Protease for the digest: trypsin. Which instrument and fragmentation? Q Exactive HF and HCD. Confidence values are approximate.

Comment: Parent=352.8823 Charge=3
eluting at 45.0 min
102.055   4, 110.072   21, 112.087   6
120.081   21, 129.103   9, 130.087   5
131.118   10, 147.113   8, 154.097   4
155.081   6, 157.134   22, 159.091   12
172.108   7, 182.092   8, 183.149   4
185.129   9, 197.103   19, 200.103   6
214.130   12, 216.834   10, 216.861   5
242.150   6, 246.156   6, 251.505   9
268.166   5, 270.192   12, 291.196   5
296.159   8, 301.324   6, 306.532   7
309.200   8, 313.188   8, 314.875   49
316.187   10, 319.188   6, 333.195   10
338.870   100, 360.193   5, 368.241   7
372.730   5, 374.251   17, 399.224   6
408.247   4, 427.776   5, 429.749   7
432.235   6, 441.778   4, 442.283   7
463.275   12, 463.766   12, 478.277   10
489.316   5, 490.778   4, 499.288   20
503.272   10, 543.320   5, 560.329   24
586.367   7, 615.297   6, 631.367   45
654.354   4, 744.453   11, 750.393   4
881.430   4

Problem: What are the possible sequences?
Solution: IQAIAWARK - 99%

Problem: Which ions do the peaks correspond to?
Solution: {"imm R-NH3": 112.087, "y1-H2O": 129.103, "y1-NH3": 130.087, "y1": 147.113, "imm W": 159.091, "b2": 242.150, "b3-NH3": 296.159, "b3": 313.188, "y5++": 316.187, "y6++": 372.730, "y3": 374.251, "y7++": 408.247, "y8-NH3++": 463.766, "y4": 560.329, "y5": 631.367, "y6": 744.453}

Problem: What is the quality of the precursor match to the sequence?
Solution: The calculated m/z equals 352.8819; accordingly, the error equals +1.0 ppm.

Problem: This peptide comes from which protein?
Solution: CTP synthase 1 (Ctps1, P70698), residues 382 to 390.